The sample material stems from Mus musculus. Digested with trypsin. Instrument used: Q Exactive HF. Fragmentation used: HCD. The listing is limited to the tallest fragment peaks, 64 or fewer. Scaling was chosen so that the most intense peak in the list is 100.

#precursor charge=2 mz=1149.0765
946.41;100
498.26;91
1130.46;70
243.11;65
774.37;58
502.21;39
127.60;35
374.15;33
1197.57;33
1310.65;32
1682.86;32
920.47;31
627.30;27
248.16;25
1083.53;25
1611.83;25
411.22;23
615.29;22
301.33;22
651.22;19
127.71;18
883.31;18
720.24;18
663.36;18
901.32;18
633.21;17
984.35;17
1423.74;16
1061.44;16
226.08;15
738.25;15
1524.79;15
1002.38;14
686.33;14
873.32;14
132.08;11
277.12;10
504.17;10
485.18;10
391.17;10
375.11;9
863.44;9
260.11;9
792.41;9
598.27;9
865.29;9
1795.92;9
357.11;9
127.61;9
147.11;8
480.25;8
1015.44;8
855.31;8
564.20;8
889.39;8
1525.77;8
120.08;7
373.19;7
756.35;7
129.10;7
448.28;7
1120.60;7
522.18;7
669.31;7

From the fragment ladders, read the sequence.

With m/z 1149.0765 and charge 2+, the precursor has a neutral mass of 2296.138 Da.

y ladder from the C-terminus, baseline water + proton = 19.018:
y1 147.11: +128.09 = K
y2 248.16: +101.05 = T
y4 448.28: +200.12 = possibly L/I + S, or T + V
y6 663.36: +215.08 = possibly N + T, or Q + S
y7 792.41: +129.05 = E
y8 863.44: +71.03 = A
y9 920.47: +57.03 = G
y10 1083.53: +163.06 = Y
y11 1197.57: +114.04 = N
y12 1310.65: +113.08 = L/I
y13 1423.74: +113.09 = L/I
y14 1524.79: +101.05 = T
y15 1611.83: +87.04 = S
y16 1682.86: +71.03 = A
Last y -> MH+ (whole peptide): 614.29 = a gap, not read here

b ladder, read from the N-terminal end, beginning with a proton (1.007):
b2 243.11: +242.10 = possibly N + Q
b3 374.15: +131.04 = M
b4 502.21: +128.06 = Q
b5 615.29: +113.08 = L/I
b6 686.33: +71.04 = A

From these steps alone: [242.10]MQLASTLLNYGAE[215.08][200.12]TK. Read L as L or I.

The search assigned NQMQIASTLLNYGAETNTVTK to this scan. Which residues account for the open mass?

242.10 Da is NQ, whose residues add up to 242.102.
215.08 Da is TN, whose residues add up to 215.091.
200.12 Da is TV, whose residues add up to 200.116.
Peptide mass: 2296.137 Da (calculated).

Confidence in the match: 0.99
Fragment assignments: 147.11 = y1, 248.16 = y2, 448.28 = y4, 663.36 = y6, 792.41 = y7, 863.44 = y8, 920.47 = y9, 1083.53 = y10, 1197.57 = y11, 1310.65 = y12, 1423.74 = y13, 1524.79 = y14, 1611.83 = y15, 1682.86 = y16, 243.11 = b2, 374.15 = b3, 502.21 = b4, 615.29 = b5, 686.33 = b6, 129.10 = y1-H2O, 226.08 = b2-NH3, 485.18 = b4-NH3, 598.27 = b5-NH3, 669.31 = b6-NH3, 373.19 = int(MQI)